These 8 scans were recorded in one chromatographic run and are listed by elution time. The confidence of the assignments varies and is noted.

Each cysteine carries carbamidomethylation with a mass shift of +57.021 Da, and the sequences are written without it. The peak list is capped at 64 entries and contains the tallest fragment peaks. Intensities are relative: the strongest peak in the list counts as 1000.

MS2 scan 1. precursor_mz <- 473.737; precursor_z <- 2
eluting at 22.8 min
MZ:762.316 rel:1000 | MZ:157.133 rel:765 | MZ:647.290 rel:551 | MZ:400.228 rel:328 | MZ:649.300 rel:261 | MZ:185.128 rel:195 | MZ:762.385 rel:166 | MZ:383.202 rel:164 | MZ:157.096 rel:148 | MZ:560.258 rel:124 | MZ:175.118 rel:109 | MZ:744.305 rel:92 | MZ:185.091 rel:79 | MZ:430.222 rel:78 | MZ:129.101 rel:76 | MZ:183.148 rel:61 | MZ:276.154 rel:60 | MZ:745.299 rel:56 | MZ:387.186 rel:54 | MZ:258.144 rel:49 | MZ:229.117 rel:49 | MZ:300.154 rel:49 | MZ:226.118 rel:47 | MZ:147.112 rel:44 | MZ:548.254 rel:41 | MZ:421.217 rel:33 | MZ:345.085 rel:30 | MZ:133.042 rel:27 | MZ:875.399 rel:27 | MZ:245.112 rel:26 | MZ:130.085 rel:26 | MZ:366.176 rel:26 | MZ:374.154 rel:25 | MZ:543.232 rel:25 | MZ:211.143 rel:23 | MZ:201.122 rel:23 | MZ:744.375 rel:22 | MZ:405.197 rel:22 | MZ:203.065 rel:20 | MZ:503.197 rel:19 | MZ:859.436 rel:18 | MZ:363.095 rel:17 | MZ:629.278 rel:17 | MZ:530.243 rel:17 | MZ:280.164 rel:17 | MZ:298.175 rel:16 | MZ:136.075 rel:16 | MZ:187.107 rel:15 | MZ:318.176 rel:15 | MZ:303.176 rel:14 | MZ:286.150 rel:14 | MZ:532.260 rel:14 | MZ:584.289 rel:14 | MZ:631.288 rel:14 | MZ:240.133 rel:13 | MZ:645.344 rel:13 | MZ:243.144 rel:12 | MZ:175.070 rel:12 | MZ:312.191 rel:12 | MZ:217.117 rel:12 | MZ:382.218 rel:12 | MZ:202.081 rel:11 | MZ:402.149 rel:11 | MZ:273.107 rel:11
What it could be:
1. SPLTE[+14.0157]EEK (90%)
Modified residues: methylation on E5
Peaks accounted for: 129.101 [y1-H2O], 130.085 [y1-NH3], 147.112 [y1], 157.096 [a2], 185.091 [b2], 258.144 [y2-H2O], 276.154 [y2], 280.164 [b3-H2O], 298.175 [b3], 312.191 [internal PLT], 374.154 [internal TE[+14.0157]E], 387.186 [y3-H2O], 402.149 [internal E[+14.0157]EE], 405.197 [y3], 421.217 [y7-H2O^2], 430.222 [y7^2], 503.197 [internal TE[+14.0157]EE], 530.243 [y4-H2O], 548.254 [y4], 584.289 [internal PLTE[+14.0157]E], 631.288 [y5-H2O], 649.300 [y5], 744.375 [y6-H2O], 762.385 [y6], 859.436 [y7]

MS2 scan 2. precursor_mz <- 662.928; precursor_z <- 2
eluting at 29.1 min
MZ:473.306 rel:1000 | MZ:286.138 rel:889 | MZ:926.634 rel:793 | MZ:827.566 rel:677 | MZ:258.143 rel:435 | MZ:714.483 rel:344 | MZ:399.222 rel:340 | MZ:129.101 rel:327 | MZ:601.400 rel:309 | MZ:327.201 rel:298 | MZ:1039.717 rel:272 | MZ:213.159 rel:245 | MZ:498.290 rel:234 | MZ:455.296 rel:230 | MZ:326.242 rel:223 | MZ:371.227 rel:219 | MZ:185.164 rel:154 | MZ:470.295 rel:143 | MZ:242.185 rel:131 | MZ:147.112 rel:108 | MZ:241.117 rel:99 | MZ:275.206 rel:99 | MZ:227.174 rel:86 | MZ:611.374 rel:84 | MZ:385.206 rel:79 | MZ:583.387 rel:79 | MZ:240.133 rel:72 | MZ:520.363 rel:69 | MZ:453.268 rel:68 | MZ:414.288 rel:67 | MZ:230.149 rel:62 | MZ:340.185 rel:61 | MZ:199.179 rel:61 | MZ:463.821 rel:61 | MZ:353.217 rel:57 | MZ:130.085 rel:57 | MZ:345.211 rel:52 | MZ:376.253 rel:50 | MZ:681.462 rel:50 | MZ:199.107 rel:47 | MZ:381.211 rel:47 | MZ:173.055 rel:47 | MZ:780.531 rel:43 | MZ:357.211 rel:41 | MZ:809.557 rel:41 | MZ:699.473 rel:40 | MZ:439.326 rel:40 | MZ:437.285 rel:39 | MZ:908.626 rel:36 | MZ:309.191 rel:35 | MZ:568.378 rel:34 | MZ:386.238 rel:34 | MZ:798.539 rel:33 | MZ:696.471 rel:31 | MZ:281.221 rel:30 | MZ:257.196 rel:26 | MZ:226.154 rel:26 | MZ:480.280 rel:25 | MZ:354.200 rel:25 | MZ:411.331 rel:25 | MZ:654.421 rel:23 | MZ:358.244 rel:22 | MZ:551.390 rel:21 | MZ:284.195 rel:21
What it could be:
1. N[+0.9840]GIIVIIKPTKK (99%)
Modified residues: deamidation on N1
Peaks accounted for: 129.101 [y1-H2O], 130.085 [y1-NH3], 147.112 [y1], 173.055 [b2], 185.164 [internal IV-CO], 199.107 [internal PT], 199.179 [internal II-CO], 213.159 [internal IV], 226.154 [internal KP], 227.174 [internal II], 230.149 [internal TK], 242.185 [internal IK], 257.196 [y2-H2O], 258.143 [a3], 275.206 [y2], 284.195 [internal GII], 286.138 [b3], 309.191 [internal KPT-H2O], 326.242 [internal IIV], 327.201 [internal KPT], 358.244 [y3-H2O], 371.227 [a4], 376.253 [y3], 381.211 [b4-H2O], 399.222 [b4], 414.288 [y7^2], 439.326 [internal IIVI], 455.296 [y4-H2O], 463.821 [y8^2], 470.295 [a5], 473.306 [y4], 480.280 [b5-H2O], 498.290 [b5], 520.363 [y9^2], 583.387 [y5-H2O], 601.400 [y5], 611.374 [b6], 654.421 [precursor-NH3^2], 696.471 [y6-H2O], 714.483 [y6], 809.557 [y7-H2O], 827.566 [y7], 908.626 [y8-H2O], 926.634 [y8], 1039.717 [y9]

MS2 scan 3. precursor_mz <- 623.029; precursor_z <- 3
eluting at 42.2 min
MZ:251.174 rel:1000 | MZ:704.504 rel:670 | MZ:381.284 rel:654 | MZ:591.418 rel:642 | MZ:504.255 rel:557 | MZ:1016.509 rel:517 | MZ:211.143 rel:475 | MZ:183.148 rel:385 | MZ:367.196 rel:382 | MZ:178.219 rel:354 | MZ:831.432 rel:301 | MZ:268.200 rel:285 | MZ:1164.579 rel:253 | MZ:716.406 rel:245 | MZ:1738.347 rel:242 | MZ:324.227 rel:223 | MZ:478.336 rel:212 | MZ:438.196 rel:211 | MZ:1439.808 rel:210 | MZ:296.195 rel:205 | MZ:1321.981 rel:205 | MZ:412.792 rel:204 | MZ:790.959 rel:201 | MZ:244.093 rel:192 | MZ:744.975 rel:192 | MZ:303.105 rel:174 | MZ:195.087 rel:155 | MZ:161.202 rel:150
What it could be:
1. [+26.0157]-LKIPLLFGQDVIHGYK (90%)
Modified residues: an acetaldehyde adduct on the N-terminus
Peaks accounted for: 183.148 [internal IP-CO], 195.087 [internal HG], 211.143 [internal IP], 244.093 [internal QD], 251.174 [b2-NH3], 268.200 [b2], 324.227 [internal IPL], 367.196 [y3], 381.284 [b3], 478.336 [b4], 504.255 [y4], 591.418 [b5], 704.504 [b6], 716.406 [y6], 831.432 [y7], 1016.509 [y9]

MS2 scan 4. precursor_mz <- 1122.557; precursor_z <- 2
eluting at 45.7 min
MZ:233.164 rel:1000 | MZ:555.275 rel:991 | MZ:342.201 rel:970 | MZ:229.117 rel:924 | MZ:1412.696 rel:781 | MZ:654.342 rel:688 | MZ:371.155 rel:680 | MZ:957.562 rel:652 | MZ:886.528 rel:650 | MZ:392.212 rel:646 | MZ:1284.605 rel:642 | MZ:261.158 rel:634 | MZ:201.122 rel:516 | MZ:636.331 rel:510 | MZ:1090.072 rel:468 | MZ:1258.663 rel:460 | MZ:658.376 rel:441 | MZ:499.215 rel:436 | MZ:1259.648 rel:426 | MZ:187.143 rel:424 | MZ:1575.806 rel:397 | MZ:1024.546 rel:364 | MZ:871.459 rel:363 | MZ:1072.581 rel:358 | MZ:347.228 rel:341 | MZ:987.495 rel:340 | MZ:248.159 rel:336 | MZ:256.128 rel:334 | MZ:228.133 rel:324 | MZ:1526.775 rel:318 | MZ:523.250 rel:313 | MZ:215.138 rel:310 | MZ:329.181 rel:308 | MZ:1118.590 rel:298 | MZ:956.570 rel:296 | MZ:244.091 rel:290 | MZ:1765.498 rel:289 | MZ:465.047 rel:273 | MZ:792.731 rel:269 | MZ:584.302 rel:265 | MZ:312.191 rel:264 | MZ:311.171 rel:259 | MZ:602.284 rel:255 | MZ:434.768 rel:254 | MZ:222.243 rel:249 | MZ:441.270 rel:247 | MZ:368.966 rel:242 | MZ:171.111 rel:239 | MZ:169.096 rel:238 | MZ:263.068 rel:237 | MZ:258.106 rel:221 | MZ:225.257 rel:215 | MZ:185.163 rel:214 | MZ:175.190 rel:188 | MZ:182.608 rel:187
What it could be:
1. GLTM[+15.9949]DALIKEMEQIVYSGTK with an M+1 precursor (85%)
2. other (15%)
Modified residues: oxidation on M4
Peaks accounted for: 171.111 [b2], 248.159 [y2], 392.212 [y4], 555.275 [y5], 636.331 [y6-H2O], 654.342 [y6], 1284.605 [y11], 1412.696 [y12]

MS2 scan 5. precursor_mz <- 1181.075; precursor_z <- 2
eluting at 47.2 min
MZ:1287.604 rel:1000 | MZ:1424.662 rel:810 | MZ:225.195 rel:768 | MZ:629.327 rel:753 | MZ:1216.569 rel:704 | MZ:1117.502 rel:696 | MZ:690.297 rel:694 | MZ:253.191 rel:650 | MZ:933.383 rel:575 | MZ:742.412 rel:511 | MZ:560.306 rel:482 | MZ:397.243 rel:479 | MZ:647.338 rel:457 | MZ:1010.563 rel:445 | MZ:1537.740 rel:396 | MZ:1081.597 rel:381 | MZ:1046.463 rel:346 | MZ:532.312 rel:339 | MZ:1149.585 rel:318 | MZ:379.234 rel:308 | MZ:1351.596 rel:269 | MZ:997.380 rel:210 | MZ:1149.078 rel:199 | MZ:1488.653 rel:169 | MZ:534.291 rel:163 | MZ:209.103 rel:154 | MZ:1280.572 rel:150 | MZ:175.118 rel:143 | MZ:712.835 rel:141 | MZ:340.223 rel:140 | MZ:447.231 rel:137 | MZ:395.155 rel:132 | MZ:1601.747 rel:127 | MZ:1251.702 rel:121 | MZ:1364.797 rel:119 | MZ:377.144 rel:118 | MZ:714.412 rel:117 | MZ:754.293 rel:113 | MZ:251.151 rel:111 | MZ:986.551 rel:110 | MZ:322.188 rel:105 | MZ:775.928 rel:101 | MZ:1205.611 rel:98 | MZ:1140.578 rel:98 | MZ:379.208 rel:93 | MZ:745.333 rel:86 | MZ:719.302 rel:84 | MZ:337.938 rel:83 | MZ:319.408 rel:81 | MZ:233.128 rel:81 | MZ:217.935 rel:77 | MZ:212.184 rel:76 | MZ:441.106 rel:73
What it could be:
1. [+26.0157]-IISGYSILHAVALGADM[+15.9949]CNSAR (90%)
Modified residues: an acetaldehyde adduct on the N-terminus and oxidation on M17
Peaks accounted for: 175.118 [y1], 209.103 [internal HA], 225.195 [a2], 251.151 [internal LH], 253.191 [b2], 322.188 [internal LHA], 340.223 [b3], 379.208 [internal HAVA], 379.234 [b4-H2O], 395.155 [internal SGYS], 397.243 [b4], 447.231 [y4], 532.312 [a5], 560.306 [b5], 629.327 [b6-H2O], 647.338 [b6], 690.297 [y6-CH4SO], 742.412 [b7-H2O], 754.293 [y6], 933.383 [y9-CH4SO], 997.380 [y9], 1010.563 [b9], 1046.463 [y10-CH4SO], 1081.597 [b10], 1117.502 [y11-CH4SO], 1149.078 [precursor-CH4SO^2], 1149.585 [precursor-CH4SO^2 iso1], 1216.569 [y12-CH4SO], 1251.702 [b12], 1280.572 [y12], 1287.604 [y13-CH4SO], 1351.596 [y13], 1364.797 [b13], 1424.662 [y14-CH4SO], 1488.653 [y14], 1537.740 [y15-CH4SO], 1601.747 [y15]

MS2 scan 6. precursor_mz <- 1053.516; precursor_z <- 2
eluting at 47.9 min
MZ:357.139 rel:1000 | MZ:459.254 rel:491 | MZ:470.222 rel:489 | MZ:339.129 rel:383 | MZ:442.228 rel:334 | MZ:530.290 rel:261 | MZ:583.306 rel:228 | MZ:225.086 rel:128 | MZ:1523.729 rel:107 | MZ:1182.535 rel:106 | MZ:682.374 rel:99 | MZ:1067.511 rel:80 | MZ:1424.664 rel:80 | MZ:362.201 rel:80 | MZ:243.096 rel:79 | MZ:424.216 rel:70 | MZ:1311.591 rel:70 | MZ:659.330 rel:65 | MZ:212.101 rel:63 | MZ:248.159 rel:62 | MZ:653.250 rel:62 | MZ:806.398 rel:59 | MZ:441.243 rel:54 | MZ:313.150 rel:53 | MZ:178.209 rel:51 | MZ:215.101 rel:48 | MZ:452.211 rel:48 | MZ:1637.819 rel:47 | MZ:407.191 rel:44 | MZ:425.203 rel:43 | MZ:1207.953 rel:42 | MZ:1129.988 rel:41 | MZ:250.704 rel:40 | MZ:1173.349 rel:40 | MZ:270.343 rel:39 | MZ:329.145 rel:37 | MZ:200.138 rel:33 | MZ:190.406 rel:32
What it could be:
1. [+26.0157]-ESNIIVLEDFNFEAPNTK (90%)
Modified residues: an acetaldehyde adduct on the N-terminus
Peaks accounted for: 212.101 [internal PN], 215.101 [a2], 225.086 [b2-H2O], 243.096 [b2], 248.159 [y2], 313.150 [internal PNT], 329.145 [a3], 339.129 [b3-H2O], 357.139 [b3], 362.201 [y3], 441.243 [y4-H2O], 442.228 [y4-NH3], 452.211 [b4-H2O], 459.254 [y4], 470.222 [b4], 530.290 [y5], 583.306 [b5], 659.330 [y6], 682.374 [b6], 806.398 [y7], 1067.511 [y9], 1182.535 [y10], 1424.664 [y12], 1523.729 [y13]

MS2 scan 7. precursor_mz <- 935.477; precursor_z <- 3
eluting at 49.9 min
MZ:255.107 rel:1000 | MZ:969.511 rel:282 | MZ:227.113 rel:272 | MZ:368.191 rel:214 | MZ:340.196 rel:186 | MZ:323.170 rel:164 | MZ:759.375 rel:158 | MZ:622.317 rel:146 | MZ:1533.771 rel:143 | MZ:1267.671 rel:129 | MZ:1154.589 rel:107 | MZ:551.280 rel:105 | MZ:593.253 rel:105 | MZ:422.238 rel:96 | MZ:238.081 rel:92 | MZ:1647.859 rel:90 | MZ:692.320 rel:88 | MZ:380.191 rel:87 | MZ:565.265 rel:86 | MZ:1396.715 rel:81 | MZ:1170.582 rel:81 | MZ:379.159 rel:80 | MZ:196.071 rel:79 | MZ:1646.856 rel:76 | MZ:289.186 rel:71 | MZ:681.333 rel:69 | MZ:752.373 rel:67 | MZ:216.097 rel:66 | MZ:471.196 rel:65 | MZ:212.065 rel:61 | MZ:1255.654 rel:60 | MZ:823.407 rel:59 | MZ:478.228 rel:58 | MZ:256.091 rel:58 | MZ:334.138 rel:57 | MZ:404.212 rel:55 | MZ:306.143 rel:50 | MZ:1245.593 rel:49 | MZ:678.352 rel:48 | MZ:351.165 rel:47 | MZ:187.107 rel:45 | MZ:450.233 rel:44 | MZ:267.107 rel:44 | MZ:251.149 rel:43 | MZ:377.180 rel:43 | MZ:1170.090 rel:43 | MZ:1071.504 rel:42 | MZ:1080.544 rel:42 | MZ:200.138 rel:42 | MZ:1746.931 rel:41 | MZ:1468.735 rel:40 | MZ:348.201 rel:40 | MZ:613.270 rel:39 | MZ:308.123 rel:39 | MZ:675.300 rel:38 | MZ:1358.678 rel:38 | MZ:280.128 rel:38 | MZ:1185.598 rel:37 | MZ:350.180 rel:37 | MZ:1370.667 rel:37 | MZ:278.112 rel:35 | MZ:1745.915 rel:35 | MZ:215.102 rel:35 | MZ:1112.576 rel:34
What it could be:
1. [+26.0157]-NNIVDVTNYVLHELGQPLHAFDAAK (70%)
2. other (30%)
Peaks accounted for: 187.107 [internal VD-CO], 200.138 [y2-H2O], 215.102 [internal VD], 216.097 [internal TN], 227.113 [a2], 238.081 [b2-NH3], 251.149 [internal LH], 255.107 [b2], 267.107 [internal HE], 278.112 [internal NY], 289.186 [y3], 334.138 [internal AFD], 340.196 [a3], 348.201 [internal PLH], 350.180 [b3-H2O], 351.165 [b3-NH3], 368.191 [b3], 377.180 [internal NYV], 379.159 [internal TNY], 380.191 [y7^2], 404.212 [y4], 450.233 [b4-NH3], 471.196 [internal HAFD], 478.228 [internal VTNY], 551.280 [y5], 565.265 [b5-NH3], 622.317 [y6], 681.333 [internal PLHAFD], 759.375 [y7], 969.511 [y9], 1080.544 [y10-NH3], 1154.589 [y11], 1267.671 [y12], 1396.715 [y13], 1533.771 [y14], 1646.856 [y15], 1647.859 [y15 iso1], 1745.915 [y16], 1746.931 [y16 iso1]

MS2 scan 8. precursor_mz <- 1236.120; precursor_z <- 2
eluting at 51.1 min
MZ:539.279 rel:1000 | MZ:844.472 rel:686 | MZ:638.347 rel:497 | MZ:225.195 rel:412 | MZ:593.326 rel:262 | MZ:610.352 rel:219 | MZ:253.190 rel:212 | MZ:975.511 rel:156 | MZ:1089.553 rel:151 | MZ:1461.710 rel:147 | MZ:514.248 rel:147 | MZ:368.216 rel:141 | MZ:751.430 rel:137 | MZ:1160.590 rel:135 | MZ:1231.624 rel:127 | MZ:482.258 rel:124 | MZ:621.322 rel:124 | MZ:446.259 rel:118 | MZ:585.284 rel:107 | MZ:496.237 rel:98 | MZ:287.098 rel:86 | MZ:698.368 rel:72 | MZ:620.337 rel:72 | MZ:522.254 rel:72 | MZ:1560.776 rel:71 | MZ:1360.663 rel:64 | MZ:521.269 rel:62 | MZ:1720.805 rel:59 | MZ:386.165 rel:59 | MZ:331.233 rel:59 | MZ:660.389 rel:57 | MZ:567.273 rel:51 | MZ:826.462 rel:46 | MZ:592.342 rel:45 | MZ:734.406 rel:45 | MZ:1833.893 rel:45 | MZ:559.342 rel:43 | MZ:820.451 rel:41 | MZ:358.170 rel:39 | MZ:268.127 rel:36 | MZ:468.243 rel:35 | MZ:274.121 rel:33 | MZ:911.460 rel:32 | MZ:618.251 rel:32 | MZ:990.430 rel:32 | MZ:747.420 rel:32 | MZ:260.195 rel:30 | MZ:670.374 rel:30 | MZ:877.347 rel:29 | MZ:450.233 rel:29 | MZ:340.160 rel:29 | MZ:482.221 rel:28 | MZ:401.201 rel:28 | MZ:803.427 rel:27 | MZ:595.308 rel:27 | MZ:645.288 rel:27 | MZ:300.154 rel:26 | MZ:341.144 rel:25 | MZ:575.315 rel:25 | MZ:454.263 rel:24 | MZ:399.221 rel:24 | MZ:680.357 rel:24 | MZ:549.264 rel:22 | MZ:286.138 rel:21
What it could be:
1. [+26.0157]-LIDNGVLCVTEAANMPSTLDAIK (85%)
2. other (15%)
Modified residues: an acetaldehyde adduct on the N-terminus
Peaks accounted for: 225.195 [a2], 253.190 [b2], 260.195 [y2], 268.127 [internal PST-H2O], 274.121 [internal LC], 286.138 [internal PST], 287.098 [internal DNG], 300.154 [internal LDA], 331.233 [y3], 368.216 [b3], 386.165 [internal DNGV], 399.221 [internal PSTL], 401.201 [internal VTEA], 446.259 [y4], 454.263 [a4], 482.258 [b4], 514.248 [internal PSTLD], 521.269 [b5-H2O], 522.254 [b5-NH3], 539.279 [b5], 559.342 [y5], 585.284 [internal PSTLDA], 610.352 [a6], 620.337 [b6-H2O], 621.322 [b6-NH3], 638.347 [b6], 660.389 [y6], 734.406 [b7-NH3], 747.420 [y7], 751.430 [b7], 826.462 [y8-H2O], 844.472 [y8], 911.460 [b8], 975.511 [y9], 1089.553 [y10], 1160.590 [y11], 1231.624 [y12], 1360.663 [y13], 1461.710 [y14], 1560.776 [y15], 1720.805 [y16], 1833.893 [y17]

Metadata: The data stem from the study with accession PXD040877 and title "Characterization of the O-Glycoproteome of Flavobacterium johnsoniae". In terms of species, the sample is from Flavobacterium johnsoniae UW101. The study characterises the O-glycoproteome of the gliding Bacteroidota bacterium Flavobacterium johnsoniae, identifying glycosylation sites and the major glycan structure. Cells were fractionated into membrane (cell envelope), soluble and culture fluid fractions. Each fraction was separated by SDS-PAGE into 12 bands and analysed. Recorded for this sample: strain: UW101; material: soluble fraction; extract: SDS-PAGE gel bands, trypsin digest. Enzyme used for proteolysis: trypsin. Note that the instrument was Orbitrap Fusion Lumos.